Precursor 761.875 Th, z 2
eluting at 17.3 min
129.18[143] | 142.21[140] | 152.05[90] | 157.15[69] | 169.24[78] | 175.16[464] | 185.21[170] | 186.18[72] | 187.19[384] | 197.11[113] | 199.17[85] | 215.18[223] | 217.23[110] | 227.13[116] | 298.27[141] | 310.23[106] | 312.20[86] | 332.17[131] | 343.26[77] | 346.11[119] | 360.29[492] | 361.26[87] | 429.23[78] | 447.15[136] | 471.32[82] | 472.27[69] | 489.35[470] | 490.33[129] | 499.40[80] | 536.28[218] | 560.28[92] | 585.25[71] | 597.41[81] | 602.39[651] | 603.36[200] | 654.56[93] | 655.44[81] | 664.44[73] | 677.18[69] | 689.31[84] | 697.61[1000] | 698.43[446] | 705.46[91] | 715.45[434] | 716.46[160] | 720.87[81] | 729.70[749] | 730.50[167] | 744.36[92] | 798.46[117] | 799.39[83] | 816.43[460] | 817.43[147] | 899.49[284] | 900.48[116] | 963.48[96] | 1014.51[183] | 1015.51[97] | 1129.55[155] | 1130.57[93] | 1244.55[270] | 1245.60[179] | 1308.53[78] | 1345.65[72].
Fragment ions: y1-18 = 157.15 | y1 = 175.16 | a2 = 187.19 | b2-18 = 197.11 | b2 = 215.18 | b3-18 = 312.20 | y3-17 = 343.26 | y3 = 360.29 | y3 iso1 = 361.26 | y4-18 = 471.32 | y4 = 489.35 | y4 iso1 = 490.33 | b5 = 560.28 | y5-17 = 585.25 | y10^2+ = 597.41 | y5 = 602.39 | y5 iso1 = 603.36 | b6-18 = 689.31 | y12^2+ = 705.46 | y6 = 715.45 | y6 iso1 = 716.46 | y7 = 816.43 | y7 iso1 = 817.43 | y8 = 963.48 | y11 = 1308.53
Match: LTDDDM(ox)TIIEGKR (firm)
Modified residues: oxidation on M6; Monoisotopic mass: 1521.7345 Da; Explained intensity: 45%; Backbone bonds with an ion: 10 of 12; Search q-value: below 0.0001; Organism: Escherichia coli; Residues whose order the peaks leave open: G11-K12

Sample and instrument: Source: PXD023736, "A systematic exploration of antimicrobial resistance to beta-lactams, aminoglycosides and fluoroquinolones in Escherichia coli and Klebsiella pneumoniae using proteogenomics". Organism of origin: Escherichia coli. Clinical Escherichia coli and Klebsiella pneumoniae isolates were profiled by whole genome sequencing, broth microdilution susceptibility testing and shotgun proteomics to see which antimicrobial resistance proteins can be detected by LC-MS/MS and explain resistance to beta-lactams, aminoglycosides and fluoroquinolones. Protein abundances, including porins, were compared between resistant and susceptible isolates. Sample details: material: cell pellet; medium: Mueller-Hinton II broth; time: overnight culture. The proteins underwent trypsin digestion. Run on Orbitrap Fusion Lumos, fragmented with HCD. Low-resolution MS/MS; allow 0.5 m/z on fragment masses.